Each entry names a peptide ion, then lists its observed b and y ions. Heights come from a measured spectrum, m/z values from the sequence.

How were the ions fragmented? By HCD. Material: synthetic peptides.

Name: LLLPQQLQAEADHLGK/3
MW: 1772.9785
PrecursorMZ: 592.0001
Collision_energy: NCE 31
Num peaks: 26
147.113 56 y1+
159.113 15 y3++
204.134 72 y2+
227.175 824 b2+
317.218 57 y3+
320.674 15 y6++
340.259 95 b3+
420.714 27 y8++
437.312 9 b4+
454.277 78 y4+
484.743 15 y9++
541.285 13 y10++
569.304 45 y5+
605.315 22 y11++
640.341 108 y6+
669.344 43 y12++
693.429 56 b6+
717.870 999 y13++
729.391 12 b13++
769.384 95 y7+
774.412 389 y14++
840.421 169 y8+
968.480 100 y9+
1081.564 87 y10+
1209.622 74 y11+
1337.681 15 y12+

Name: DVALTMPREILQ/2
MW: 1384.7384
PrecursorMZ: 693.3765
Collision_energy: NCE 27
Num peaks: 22
147.076 519 y1+
215.103 409 b2+
260.160 260 y2+
286.140 839 b3+
399.224 201 b4+
443.744 17 y7++
494.268 23 y8++
500.271 154 b5+
507.258 21 b9++
550.810 32 y9++
586.329 45 y10++
631.312 52 b6+
658.388 19 y5+
728.365 10 b7+
755.441 999 y6+
886.482 425 y7+
987.529 850 y8+
1013.508 40 b9+
1100.613 203 y9+
1126.593 176 b10+
1171.650 149 y10+
1239.677 235 b11+

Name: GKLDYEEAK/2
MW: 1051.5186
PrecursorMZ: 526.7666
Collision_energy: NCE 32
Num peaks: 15
147.113 456 y1+
186.124 927 b2+
218.150 353 y2+
299.208 261 b3+
347.193 229 y3+
414.235 112 b4+
476.235 130 y4+
498.256 189 y8++
577.298 49 b5+
639.298 351 y5+
706.341 48 b6+
754.325 627 y6+
835.383 72 b7+
867.409 999 y7+
906.420 59 b8+

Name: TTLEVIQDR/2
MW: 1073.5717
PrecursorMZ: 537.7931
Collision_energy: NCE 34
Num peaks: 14
175.119 303 y1+
203.103 519 b2+
266.148 20 y4++
290.146 101 y2+
316.187 65 b3+
418.204 310 y3+
445.229 164 b4+
531.289 772 y4+
544.298 40 b5+
630.357 971 y5+
759.400 999 y6+
872.484 867 y7+
900.467 27 b8+
973.531 54 y8+

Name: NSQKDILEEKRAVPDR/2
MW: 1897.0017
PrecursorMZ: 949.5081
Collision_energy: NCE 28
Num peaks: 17
175.119 999 y1+
387.199 196 y3+
573.263 188 b5+
663.380 553 y11++
720.894 118 y12++
784.941 52 y13++
841.500 125 y7+
848.971 44 y14++
862.452 76 b15++
892.487 85 y15++
970.543 89 y8+
1057.516 92 b9+
1325.754 81 y11+
1341.712 42 b11+
1412.749 38 b12+
1511.818 68 b13+
1723.897 389 b15+

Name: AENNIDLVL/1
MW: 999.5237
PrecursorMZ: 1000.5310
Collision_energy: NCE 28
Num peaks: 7
201.087 85 b2+
315.130 131 b3+
429.173 688 b4+
542.257 999 b5+
657.284 725 b6+
770.368 656 b7+
869.436 542 b8+

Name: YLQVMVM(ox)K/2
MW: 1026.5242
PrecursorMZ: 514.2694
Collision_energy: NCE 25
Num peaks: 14
147.113 98 y1+
262.632 8 y4++
277.155 472 b2+
294.148 112 y2+
376.196 144 y6++
393.217 115 y3+
405.213 236 b3+
432.738 97 y7++
504.282 66 b4+
524.257 260 y4+
623.326 503 y5+
635.322 23 b5+
751.384 999 y6+
864.468 141 y7+